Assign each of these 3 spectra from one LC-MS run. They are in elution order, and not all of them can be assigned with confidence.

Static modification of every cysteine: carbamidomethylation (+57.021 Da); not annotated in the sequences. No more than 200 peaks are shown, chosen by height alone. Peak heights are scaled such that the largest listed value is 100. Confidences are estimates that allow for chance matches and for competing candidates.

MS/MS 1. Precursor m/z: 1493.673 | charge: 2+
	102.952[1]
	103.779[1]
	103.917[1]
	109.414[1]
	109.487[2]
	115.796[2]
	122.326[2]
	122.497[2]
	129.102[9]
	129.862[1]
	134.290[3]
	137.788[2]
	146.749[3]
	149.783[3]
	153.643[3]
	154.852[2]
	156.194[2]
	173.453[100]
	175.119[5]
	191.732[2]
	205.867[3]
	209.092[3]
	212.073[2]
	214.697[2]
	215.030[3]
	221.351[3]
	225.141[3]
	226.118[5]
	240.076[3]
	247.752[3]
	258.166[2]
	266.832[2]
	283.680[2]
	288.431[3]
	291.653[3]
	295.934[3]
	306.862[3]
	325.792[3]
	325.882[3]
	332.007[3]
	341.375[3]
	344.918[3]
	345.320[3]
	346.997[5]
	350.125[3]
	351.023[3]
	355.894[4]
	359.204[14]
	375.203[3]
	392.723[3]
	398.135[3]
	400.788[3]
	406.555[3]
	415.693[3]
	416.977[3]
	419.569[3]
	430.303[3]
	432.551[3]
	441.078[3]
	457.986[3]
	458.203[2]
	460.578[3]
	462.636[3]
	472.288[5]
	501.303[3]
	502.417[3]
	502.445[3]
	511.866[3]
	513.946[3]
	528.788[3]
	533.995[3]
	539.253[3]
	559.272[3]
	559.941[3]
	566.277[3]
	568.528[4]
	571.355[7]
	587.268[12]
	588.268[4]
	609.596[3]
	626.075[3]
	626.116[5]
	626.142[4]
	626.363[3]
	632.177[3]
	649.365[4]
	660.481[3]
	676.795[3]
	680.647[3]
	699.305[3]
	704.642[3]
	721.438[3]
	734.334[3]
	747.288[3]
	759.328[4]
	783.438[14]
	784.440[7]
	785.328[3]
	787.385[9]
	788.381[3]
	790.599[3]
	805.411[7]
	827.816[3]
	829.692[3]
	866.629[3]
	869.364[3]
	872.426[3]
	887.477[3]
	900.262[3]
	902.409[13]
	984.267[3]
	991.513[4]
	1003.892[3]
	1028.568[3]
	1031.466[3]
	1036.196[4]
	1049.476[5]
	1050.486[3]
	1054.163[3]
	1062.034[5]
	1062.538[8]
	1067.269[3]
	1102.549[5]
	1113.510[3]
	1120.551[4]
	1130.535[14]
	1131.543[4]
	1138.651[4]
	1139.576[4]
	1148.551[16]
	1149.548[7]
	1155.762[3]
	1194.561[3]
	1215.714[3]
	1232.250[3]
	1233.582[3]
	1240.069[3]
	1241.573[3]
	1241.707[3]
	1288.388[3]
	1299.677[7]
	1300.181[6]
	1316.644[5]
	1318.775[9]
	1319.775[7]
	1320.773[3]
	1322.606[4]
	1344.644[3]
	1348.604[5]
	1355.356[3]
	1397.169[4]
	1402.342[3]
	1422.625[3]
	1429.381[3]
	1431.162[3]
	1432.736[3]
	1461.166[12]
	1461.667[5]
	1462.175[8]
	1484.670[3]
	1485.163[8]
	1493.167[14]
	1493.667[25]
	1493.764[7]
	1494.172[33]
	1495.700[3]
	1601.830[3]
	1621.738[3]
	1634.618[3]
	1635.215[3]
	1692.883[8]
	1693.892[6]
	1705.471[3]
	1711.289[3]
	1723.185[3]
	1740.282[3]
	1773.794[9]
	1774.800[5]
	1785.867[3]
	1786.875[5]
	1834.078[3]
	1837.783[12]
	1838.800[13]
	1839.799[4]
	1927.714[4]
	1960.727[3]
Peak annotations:
y1	175.12
y3	359.20
y4	472.29
y5	571.36
y7	783.44
y11	1233.58
y12	1348.60
y16	1837.78
b5	587.27
b7	787.39
b8	902.41
b9	1049.48
b10	1148.55
y16-CH4SO	1773.79
b9-H2O	1031.47
b10-H2O	1130.54
a5	559.27
a10	1120.55
parent-CH4SO++	1461.17
parent++	1493.17
b5 isotope	588.27
y7 isotope	784.44
b7 isotope	788.38
b9 isotope	1050.49
b10-H2O isotope	1131.54
b10 isotope	1149.55
parent-CH4SO++ isotope	1461.67
parent-CH4SO++ 2nd isotope	1462.18
parent++ isotope	1493.67
parent++ 2nd isotope	1494.17
y16-CH4SO isotope	1774.80
y16 isotope	1838.80
y16 2nd isotope	1839.80
Peptide matches:
1. DLDKDTVDFVPNYDDSM[+15.9949]SEPDVLPSR picked at isotope +1 0.90
Molecular formula: C127H193N31O50S | Residues the ladder does not order: D1-D5, T6-V7, P11-D14, S16-E19, P20-D21, P24-S25

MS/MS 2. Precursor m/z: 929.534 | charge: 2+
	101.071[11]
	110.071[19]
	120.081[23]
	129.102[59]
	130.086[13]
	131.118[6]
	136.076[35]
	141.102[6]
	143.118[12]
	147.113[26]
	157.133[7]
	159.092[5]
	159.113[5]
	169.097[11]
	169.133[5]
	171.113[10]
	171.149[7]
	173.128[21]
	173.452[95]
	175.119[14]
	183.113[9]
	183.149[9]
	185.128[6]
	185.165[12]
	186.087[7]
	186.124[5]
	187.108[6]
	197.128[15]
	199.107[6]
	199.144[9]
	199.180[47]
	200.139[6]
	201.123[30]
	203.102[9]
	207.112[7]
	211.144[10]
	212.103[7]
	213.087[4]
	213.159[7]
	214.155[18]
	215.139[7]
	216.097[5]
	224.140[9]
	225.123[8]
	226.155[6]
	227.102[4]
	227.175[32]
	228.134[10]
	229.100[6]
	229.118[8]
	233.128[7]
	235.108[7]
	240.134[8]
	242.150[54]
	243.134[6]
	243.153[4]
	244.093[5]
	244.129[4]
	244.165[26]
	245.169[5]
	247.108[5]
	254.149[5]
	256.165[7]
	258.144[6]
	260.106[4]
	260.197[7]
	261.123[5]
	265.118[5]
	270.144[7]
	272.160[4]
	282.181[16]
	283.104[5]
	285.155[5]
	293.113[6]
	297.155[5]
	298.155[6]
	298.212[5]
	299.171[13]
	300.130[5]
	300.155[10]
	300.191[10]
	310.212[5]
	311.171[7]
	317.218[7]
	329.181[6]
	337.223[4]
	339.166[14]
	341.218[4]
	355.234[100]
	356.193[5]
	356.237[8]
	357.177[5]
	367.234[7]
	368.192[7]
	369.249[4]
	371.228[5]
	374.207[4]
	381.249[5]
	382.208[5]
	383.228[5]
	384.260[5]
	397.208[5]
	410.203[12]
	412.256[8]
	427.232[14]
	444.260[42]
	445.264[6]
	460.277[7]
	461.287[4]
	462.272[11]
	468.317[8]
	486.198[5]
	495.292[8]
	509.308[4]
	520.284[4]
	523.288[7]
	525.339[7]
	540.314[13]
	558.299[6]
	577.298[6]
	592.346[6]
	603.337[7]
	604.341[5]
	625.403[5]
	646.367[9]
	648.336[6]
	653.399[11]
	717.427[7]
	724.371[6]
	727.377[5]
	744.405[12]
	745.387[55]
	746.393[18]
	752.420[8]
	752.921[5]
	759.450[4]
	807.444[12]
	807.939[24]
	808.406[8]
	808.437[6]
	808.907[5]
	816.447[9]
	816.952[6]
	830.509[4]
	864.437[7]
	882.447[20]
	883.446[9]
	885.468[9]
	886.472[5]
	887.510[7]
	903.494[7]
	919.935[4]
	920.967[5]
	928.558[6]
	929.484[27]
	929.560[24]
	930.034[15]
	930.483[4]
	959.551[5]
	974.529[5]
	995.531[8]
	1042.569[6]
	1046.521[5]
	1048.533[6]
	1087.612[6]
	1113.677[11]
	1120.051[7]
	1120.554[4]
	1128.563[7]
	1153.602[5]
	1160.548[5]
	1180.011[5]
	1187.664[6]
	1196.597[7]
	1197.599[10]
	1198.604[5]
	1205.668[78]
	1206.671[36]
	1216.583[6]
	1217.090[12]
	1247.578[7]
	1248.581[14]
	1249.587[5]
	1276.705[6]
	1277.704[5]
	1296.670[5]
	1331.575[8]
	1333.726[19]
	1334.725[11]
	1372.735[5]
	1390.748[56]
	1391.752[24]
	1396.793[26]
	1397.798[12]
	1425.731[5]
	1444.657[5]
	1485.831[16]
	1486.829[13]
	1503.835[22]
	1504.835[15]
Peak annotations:
y1	147.11
y2	260.20
y3	462.27
y4	577.30
y5	648.34
y6	745.39
y7	882.45
y8	995.53
y10	1205.67
y10++	603.34
y11	1276.71
y12	1333.73
y13	1390.75
y14	1503.84
y14++	752.42
y15++	816.45
b2	227.18
b3	355.23
b4	468.32
b5	525.34
b7	653.40
b11	1113.68
b14	1396.79
y1-H2O	129.10
y1-NH3	130.09
y3-H2O	444.26
y6-H2O	727.38
y7-H2O	864.44
y10-H2O	1187.66
y13-H2O	1372.74
y14-H2O	1485.83
y15-H2O++	807.44
y15-NH3++	807.94
b3-H2O	337.22
a2	199.18
a7	625.40
int. AP-CO	141.10
int. LG-CO	143.12
int. AP	169.10
int. LG	171.11
int. PL-CO	183.15
int. GGA	186.09
int. PL	211.14
int. IQ-CO	214.16
int. LGG	228.13
int. IQ	242.15
int. APL	282.18
int. QLG	299.17
int. QLGG	356.19
int. IQLG	412.26
int. PLLH	461.29
int. PADW[+15.9949]	486.20
immonium Q	101.07
immonium H	110.07
immonium W	159.09
int. IQ isotope	243.15
b3 isotope	356.24
y3-H2O isotope	445.26
y6 isotope	746.39
y14++ isotope	752.92
y15-NH3++ isotope	808.44
y15++ isotope	816.95
y7 isotope	883.45
y10 isotope	1206.67
y11 isotope	1277.70
y12 isotope	1334.73
y13 isotope	1391.75
b14 isotope	1397.80
y14-H2O isotope	1486.83
y14 isotope	1504.84
Peptide matches:
1. IIQLGGAPLLHPADW[+15.9949]LK 0.90
Molecular formula: C88H140N22O22 | Residues the ladder does not order: P8-L9

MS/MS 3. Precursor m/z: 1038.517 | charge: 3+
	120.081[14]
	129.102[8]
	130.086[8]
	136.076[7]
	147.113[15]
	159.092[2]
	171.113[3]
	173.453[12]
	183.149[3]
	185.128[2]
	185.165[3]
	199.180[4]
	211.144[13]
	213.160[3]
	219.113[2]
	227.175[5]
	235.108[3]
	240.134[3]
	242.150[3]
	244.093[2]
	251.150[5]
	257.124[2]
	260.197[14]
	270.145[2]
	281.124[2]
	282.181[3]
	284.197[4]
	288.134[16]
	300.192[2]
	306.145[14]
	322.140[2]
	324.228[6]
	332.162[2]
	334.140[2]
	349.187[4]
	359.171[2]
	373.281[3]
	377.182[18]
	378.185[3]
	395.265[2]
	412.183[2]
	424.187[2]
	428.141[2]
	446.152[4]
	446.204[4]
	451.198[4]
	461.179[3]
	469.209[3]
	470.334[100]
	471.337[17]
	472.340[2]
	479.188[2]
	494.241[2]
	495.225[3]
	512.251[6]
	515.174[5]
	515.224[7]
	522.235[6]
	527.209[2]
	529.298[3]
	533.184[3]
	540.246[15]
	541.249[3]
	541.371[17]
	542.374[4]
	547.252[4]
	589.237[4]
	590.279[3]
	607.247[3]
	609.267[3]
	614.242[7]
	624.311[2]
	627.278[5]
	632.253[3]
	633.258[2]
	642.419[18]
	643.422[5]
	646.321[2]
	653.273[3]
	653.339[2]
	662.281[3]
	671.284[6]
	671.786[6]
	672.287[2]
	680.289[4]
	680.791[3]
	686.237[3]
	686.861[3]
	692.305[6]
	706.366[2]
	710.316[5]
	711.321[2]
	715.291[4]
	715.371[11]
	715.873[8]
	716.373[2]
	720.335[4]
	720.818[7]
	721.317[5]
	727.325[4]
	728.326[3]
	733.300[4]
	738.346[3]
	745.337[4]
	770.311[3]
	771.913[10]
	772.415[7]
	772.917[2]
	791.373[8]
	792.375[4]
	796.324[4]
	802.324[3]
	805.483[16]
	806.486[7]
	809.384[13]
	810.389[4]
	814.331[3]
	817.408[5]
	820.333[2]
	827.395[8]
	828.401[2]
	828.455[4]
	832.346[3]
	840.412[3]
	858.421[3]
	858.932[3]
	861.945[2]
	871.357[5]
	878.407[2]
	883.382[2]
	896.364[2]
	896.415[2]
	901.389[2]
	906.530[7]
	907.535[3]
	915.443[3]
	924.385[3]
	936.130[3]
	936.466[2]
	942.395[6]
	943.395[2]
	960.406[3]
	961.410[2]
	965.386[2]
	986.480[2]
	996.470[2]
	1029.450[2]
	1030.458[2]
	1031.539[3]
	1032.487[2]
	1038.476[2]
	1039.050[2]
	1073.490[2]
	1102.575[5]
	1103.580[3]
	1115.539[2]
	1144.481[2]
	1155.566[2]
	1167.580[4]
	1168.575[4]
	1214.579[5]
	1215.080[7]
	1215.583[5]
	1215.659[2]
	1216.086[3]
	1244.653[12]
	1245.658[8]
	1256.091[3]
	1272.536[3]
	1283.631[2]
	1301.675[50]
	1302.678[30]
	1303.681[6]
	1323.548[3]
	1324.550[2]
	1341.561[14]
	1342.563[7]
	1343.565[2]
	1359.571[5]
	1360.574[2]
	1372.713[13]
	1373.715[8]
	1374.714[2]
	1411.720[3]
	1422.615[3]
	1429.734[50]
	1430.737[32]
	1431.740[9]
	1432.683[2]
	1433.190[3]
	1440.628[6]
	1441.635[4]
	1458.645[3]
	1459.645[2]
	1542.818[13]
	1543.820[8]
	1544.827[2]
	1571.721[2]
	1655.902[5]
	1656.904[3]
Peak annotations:
y1	147.11
y2	260.20
y3	373.28
y4	470.33
y5	541.37
y6	642.42
y7	805.48
y8	906.53
y12	1244.65
y13	1301.68
y14	1372.71
y14++	686.86
y15	1429.73
y15++	715.37
y16	1542.82
y16++	771.91
y17	1655.90
y17++	828.46
b3	306.15
b4	377.18
b5	540.25
b6	627.28
b8	827.40
b10	1029.45
b11	1144.48
b12	1272.54
b13	1359.57
b14	1458.65
b15	1571.72
y1-H2O	129.10
y1-NH3	130.09
y15-H2O	1411.72
y15-H2O++	706.37
b3-H2O	288.13
b4-H2O	359.17
b5-H2O	522.24
b6-H2O	609.27
b7-H2O	710.32
b8-H2O	809.38
b9-H2O	896.42
b13-H2O	1341.56
b14-H2O	1440.63
a4	349.19
a5	512.25
int. LG	171.11
int. PL-CO	183.15
int. VL-CO	185.17
int. LL-CO	199.18
int. PL	211.14
int. VL	213.16
int. FA	219.11
int. LL	227.18
int. SF	235.11
int. LGA	242.15
int. DQ	244.09
int. TAP	270.15
int. APL	282.18
int. LLG	284.20
int. SVL	300.19
int. AYS	322.14
int. PLI	324.23
int. APLI	395.27
int. SDDQ	446.15
int. SFAY	469.21
immonium F	120.08
immonium Y	136.08
b4 isotope	378.19
y4 isotope	471.34
y4 2nd isotope	472.34
b5 isotope	541.25
y5 isotope	542.37
y6 isotope	643.42
b7-H2O isotope	711.32
y15++ isotope	715.87
y15++ 2nd isotope	716.37
y16++ isotope	772.42
y16++ 2nd isotope	772.92
y7 isotope	806.49
b8-H2O isotope	810.39
b8 isotope	828.40
y8 isotope	907.54
b10 isotope	1030.46
y12 isotope	1245.66
y13 isotope	1302.68
y13 2nd isotope	1303.68
b13-H2O isotope	1342.56
b13-H2O 2nd isotope	1343.57
b13 isotope	1360.57
y14 isotope	1373.72
y14 2nd isotope	1374.71
y15 isotope	1430.74
y15 2nd isotope	1431.74
b14-H2O isotope	1441.64
b14 isotope	1459.65
y16 isotope	1543.82
y16 2nd isotope	1544.83
y17 isotope	1656.90
Peptide matches:
1. ASFAYSTVSDDQSVLLGAGN[-17.0265]GPSTYTAPLIK 0.70
2. something else 0.30

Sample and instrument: Organisms in this study: Sulfurospirillum multivorans and Sulfurospirillum cavolei NBRC 109482. Experimental condition: material: cells; extract: crude extract, short SDS gel cleanup. Protein digestion was performed with trypsin. Acquisition: HCD on Orbitrap Fusion.